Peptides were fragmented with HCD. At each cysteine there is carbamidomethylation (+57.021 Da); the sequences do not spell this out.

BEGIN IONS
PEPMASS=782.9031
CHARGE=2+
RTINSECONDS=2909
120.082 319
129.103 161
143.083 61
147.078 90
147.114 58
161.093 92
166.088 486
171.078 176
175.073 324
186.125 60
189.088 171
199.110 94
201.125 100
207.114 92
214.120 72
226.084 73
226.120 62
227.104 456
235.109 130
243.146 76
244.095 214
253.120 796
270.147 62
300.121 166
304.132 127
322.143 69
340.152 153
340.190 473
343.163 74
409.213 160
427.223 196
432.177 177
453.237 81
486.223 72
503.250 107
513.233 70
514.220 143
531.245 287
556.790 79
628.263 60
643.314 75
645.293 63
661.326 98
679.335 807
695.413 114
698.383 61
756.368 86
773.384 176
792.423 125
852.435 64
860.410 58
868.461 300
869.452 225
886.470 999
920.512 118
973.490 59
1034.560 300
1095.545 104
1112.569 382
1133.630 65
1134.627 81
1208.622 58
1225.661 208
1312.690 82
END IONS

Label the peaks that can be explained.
{"y(1)": 166.088, "y(2)": 253.120, "y(3)": 340.152, "y(4)": 453.237, "y(6)": 679.335, "y(7)": 792.423, "y(8)": 920.512, "y(9)": 1034.560, "y(10)": 1133.630, "b(2)": 189.088, "b(4)": 432.177, "b(5)": 531.245, "b(6)": 645.293, "b(7)": 773.384, "b(8)": 886.470, "b(10)": 1112.569, "b(10) 2+": 556.790, "b(11)": 1225.661, "b(12)": 1312.690, "y(2)-H2O": 235.109, "y(3)-H2O": 322.143, "y(6)-H2O": 661.326, "b(2)-H2O": 171.078, "b(3)-H2O": 300.121, "b(5)-H2O": 513.233, "b(5)-NH3": 514.220, "b(6)-NH3": 628.263, "b(7)-NH3": 756.368, "b(8)-H2O": 868.461, "b(8)-NH3": 869.452, "b(10)-NH3": 1095.545, "b(11)-NH3": 1208.622, "a(2)": 161.093, "a(5)": 503.250, "int SS-CO": 147.078, "int SS": 175.073, "int NV-CO": 186.125, "int PE-CO": 199.110, "int LS": 201.125, "int NV": 214.120, "int EN-H2O": 226.084, "int PE": 227.104, "int NK": 243.146, "int EN": 244.095, "int LPE": 340.190, "int ENV": 343.163, "int PELS": 427.223, "immonium F": 120.082, "y(10) M+1": 1134.627}

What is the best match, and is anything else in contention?
STENVNKLPELSSF (prob. 0.99)

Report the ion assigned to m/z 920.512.
The ion y(8) accounts for m/z 920.512: the last 8 residues (KLPELSSF), charge 1+.

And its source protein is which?
Rho GTPase-activating protein 12 (ARHGAP12, Q8IWW6), residues 103 to 116.